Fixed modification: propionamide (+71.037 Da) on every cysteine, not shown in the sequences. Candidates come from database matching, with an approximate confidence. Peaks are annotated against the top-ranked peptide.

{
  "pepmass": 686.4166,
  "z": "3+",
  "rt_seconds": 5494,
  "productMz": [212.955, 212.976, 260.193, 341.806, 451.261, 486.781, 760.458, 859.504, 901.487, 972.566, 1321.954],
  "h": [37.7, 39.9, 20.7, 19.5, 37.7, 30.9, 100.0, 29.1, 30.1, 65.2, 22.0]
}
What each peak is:
760.458  y8
972.566  b10
260.193  y2
Sequence: IAAQGFTIVAILVGLAASTLK (confidence 60%)

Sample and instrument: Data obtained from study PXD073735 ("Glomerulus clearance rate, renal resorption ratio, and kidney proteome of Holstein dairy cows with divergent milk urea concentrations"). The analysed material came from Bos taurus. Sample details: strain: German Holstein; material: kidney cortex and medulla; medium: total mixed ration, 15% crude protein. Proteins were subjected to digestion with trypsin. Acquisition was done on Q Exactive HF.